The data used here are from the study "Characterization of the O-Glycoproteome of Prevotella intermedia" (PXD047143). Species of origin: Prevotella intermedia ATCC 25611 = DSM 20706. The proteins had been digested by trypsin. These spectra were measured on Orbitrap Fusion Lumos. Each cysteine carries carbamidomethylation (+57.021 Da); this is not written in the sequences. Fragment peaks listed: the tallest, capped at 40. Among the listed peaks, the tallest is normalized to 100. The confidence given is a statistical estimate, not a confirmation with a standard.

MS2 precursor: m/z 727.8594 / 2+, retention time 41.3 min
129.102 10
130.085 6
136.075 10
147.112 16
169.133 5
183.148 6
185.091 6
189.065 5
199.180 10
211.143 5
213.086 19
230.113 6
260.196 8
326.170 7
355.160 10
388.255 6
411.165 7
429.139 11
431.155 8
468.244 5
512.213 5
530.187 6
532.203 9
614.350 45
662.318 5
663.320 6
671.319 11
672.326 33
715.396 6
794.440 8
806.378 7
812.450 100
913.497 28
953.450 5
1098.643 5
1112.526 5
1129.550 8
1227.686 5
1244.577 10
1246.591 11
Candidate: IPDCLYNIM[+31.9898]RK (confidence 35%) / other (confidence 65%)
Measured neutral mass: 1453.704 Da
Assigned peaks:
129.102 10 y1-H2O
130.085 6 y1-NH3
136.075 10 immonium Y
147.112 16 y1
169.133 5 ?
183.148 6 a2
185.091 6 ?
189.065 5 ?
199.180 10 ?
211.143 5 b2
213.086 19 ?
230.113 6 ?
260.196 8 ?
326.170 7 b3
355.160 10 ?
388.255 6 ?
411.165 7 ?
429.139 11 ?
431.155 8 ?
468.244 5 ?
512.213 5 ?
530.187 6 ?
532.203 9 ?
614.350 45 ?
662.318 5 y10-H2O²⁺
663.320 6 ?
671.319 11 y10²⁺
672.326 33 ?
715.396 6 ?
794.440 8 ?
806.378 7 ?
812.450 100 ?
913.497 28 ?
953.450 5 ?
1098.643 5 ?
1112.526 5 y8-NH3
1129.550 8 y8
1227.686 5 ?
1244.577 10 y9
1246.591 11 ?